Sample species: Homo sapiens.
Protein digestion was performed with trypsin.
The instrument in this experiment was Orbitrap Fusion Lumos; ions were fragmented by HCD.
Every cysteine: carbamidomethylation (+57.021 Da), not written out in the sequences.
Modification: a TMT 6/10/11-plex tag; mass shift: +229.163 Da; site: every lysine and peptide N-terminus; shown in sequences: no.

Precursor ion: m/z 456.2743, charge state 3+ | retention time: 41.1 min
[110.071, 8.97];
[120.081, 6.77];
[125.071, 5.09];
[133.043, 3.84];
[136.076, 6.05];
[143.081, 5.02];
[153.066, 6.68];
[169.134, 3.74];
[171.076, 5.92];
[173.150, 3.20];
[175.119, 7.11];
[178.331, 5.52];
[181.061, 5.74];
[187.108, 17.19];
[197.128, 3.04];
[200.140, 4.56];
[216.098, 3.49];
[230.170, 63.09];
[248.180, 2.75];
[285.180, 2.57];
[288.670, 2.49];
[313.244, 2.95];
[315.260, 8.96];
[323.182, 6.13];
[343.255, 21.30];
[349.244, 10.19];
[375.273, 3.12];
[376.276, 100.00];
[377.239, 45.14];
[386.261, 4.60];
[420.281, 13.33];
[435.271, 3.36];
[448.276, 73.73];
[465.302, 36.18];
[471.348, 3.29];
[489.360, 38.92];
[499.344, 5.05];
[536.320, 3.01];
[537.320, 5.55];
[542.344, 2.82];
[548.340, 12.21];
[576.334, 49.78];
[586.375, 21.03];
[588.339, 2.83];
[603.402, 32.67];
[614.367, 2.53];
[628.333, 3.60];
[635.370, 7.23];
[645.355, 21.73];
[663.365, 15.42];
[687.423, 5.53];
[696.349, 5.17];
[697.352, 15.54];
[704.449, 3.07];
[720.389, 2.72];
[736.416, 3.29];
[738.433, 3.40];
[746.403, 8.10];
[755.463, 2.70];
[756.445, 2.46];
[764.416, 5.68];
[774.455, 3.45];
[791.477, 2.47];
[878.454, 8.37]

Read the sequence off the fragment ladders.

Precursor record: m/z 456.2743 | charge 3+ | neutral mass 1365.801 Da.

y ladder from the C-terminus, baseline water + proton = 19.018:
y1 376.276: +357.258 = K(+229.16)
y2 489.360: +113.084 = L/I
y3 603.402: +114.042 = N
y4 704.449: +101.047 = T
y5 791.477: +87.028 = S
End of the y ladder to MH+: 575.33 = residues left unassigned

b fragments, read from the N-terminus, starting with one proton (1.007):
b1 377.239: +376.232 = F with the terminal +229.16
b2 448.276: +71.037 = A
b3 576.334: +128.058 = Q
b4 663.365: +87.031 = S
b5 764.416: +101.051 = T
b6 878.454: +114.038 = N
Subtracting water and the last b ion from MH+: 470.34 = a gap that could be K(+229.16) + L/I

The matched peptide is FAQSTNLK, calculated mass 1365.802 Da. The masses do not tell L from I, so that choice is not read from the ladders.

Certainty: 0.99
Ions assigned:
m/z 376.276: y1+ +K
m/z 489.360: y2+ +L
m/z 603.402: y3+ +N
m/z 704.449: y4+ +T
m/z 791.477: y5+ +S
m/z 377.239: b1+ +F
m/z 448.276: b2+ +A
m/z 576.334: b3+ +Q
m/z 663.365: b4+ +S
m/z 764.416: b5+ +T
m/z 878.454: b6+ +N
m/z 471.348: y2-H2O+
m/z 586.375: y3-NH3+
m/z 687.423: y4-NH3+
m/z 774.455: y5-NH3+
m/z 645.355: b4-H2O+
m/z 746.403: b5-H2O+
m/z 349.244: a1+
m/z 420.281: a2+
m/z 548.340: a3+
m/z 635.370: a4+
m/z 736.416: a5+
m/z 216.098: internal-QS
m/z 120.081: imm. F
m/z 230.170: whole tag